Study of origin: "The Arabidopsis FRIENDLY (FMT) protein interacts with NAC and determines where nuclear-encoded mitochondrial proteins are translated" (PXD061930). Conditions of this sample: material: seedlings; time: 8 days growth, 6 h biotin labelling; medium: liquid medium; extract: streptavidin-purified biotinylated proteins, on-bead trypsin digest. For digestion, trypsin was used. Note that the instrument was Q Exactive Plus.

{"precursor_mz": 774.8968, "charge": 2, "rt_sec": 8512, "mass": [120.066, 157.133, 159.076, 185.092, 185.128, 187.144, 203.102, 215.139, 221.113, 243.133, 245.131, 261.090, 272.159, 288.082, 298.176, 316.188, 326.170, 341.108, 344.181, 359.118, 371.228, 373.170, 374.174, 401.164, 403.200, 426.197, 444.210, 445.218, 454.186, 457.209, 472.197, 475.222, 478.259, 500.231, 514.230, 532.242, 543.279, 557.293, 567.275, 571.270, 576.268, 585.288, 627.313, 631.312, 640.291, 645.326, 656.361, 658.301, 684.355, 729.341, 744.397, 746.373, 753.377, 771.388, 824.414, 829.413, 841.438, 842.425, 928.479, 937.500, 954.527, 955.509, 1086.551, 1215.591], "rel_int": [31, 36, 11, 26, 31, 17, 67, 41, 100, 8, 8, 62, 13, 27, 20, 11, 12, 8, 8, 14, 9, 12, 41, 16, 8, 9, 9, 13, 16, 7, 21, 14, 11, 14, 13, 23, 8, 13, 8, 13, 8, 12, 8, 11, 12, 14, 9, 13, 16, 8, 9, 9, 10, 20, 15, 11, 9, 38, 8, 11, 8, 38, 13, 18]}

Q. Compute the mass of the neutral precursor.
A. The calculation (m/z − 1.00728) × 2 returns 1547.779 Da.

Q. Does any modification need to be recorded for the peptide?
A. Yes (deamidation on N3).

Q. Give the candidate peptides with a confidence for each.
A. LAN(+0.98)GDIVSAIMELTT
Probability: 95%

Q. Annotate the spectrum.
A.
y1: 120.07
y2: 221.11
b2: 185.13
b6: 585.29
b7: 684.36
b8: 771.39
b9: 842.43
b10: 955.51
b11: 1086.55
b12: 1215.59
y2-H2O: 203.10
y3-H2O: 316.19
y5-H2O: 576.27
b6-H2O: 567.28
b8-H2O: 753.38
b9-H2O: 824.41
b10-H2O: 937.50
a2: 157.13
a3: 272.16
a6: 557.29
a7: 656.36
int SA: 159.08
int LT-CO: 187.14
int LT: 215.14
int EL: 243.13
int IM: 245.13
int ME: 261.09
int N(+0.98)GD: 288.08
int ELT-H2O: 326.17
int ELT: 344.18
int AN(+0.98)GD: 359.12
int IVSA: 371.23
int IME: 374.17
int N(+0.98)GDI: 401.16
int SAIM: 403.20
int MELT: 475.22

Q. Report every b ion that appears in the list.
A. b2, b6, b7, b8, b9, b10, b11 and b12.

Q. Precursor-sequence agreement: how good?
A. The error is +2.4 ppm, given a calculated m/z of 774.8949.